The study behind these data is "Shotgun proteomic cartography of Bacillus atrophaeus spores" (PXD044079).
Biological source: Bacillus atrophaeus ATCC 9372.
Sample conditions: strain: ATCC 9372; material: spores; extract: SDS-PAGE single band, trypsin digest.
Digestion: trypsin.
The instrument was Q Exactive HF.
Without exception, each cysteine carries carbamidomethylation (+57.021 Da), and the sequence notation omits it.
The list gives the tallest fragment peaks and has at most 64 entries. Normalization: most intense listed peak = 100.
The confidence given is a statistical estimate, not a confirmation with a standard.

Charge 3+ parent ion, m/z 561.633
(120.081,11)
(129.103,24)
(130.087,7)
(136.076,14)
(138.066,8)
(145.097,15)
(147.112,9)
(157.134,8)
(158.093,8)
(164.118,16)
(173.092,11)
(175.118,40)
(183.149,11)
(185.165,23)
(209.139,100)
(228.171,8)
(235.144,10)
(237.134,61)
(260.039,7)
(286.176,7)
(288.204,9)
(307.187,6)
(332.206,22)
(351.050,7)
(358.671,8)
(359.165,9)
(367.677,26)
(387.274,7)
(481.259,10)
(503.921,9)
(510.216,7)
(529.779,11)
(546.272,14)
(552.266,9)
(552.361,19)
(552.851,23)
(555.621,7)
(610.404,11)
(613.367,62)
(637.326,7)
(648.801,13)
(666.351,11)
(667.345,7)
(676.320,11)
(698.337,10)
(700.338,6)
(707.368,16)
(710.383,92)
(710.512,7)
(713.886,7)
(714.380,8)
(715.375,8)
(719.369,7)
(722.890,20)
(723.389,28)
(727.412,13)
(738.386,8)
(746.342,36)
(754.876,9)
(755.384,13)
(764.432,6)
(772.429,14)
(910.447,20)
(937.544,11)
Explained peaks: 158.09 y1-17; 175.12 y1; 209.14 a2; 237.13 b2; 288.20 y2; 307.19 y5(2+); 332.21 b3-18; 387.27 y3; 555.62 prec-18(3+); 613.37 y5; 648.80 b12(2+); 667.35 y12(2+); 698.34 b13(2+); 710.38 y6-17; 715.38 y13-17(2+); 727.41 y6; 746.34 b7; 754.88 b14(2+); 755.38 b14(2+) iso1; 937.54 y8
Call: HVLSVGEPLNPEVIR and an aluminium ion in place of three protons (+23.958 Da), position not fixed by the fragments
Certainty: probable, 90%
Measured neutral mass: 1681.877 Da